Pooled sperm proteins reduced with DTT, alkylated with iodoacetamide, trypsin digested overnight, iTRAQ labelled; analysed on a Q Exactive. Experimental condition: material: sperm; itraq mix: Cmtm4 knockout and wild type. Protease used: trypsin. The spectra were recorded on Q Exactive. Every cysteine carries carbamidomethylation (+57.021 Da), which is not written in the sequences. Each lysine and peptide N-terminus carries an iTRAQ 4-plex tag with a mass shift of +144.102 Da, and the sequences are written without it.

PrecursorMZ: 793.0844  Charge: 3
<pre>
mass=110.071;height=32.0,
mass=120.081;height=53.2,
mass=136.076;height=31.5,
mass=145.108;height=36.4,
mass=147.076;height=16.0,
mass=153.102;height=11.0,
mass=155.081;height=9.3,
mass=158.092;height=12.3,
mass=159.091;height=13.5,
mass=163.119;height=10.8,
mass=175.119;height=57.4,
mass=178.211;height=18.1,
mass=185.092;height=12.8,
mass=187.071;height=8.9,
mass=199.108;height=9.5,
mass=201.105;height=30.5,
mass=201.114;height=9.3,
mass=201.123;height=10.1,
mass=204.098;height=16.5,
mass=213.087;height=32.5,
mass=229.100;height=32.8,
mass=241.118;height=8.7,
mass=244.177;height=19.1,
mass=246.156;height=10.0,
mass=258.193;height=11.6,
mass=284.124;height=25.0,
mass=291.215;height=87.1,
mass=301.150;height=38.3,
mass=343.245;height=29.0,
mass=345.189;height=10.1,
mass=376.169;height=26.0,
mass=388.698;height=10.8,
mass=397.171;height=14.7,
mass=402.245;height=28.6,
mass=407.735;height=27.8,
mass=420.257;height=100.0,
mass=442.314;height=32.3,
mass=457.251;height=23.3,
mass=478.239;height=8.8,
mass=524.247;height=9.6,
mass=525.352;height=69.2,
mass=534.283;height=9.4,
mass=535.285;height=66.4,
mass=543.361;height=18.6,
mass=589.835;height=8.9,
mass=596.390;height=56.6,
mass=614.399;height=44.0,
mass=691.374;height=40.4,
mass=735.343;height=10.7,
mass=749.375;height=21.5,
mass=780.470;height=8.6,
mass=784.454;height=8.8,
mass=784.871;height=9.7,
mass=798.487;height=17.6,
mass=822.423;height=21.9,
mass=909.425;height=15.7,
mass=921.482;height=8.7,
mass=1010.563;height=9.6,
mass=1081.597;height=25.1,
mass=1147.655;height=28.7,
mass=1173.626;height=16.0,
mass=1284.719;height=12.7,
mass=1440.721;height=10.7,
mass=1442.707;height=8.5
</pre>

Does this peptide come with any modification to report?
Yes, the peptide bears deamidation on N18.

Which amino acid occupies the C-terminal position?
Lysine, symbol K.

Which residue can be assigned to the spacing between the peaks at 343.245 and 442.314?
Gap of 99.069 observed, consistent with residue mass 99.068 for valine (V).

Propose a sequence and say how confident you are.
VVVTAPSPDAPMFVMGVN[Deamidated]EK (prob. 99%)

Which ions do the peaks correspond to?
imm. F at 120.081; tag ion at 145.108; int PS at 185.092; int DA at 187.071; int PM-CO at 201.105; int VT at 201.123; int PD at 213.087; int PM at 229.100; b1 at 244.177; int PDA at 284.124; y1 at 291.215; b2 at 343.245; int PMF at 376.169; int PSPD at 397.171; y2-H2O at 402.245; y2 at 420.257; b3 at 442.314; b4-H2O at 525.352; y3 at 535.285; b4 at 543.361; b5-H2O at 596.390; b5 at 614.399; y5 at 691.374; b7-H2O at 780.470; b7 at 798.487; y16-NH3++ at 909.425; y7 at 921.482; b9 at 1010.563; b10 at 1081.597

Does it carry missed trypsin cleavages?
Missed cleavages: none.

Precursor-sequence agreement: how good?
The deviation from the calculated m/z of 793.0844 is 0.0 ppm.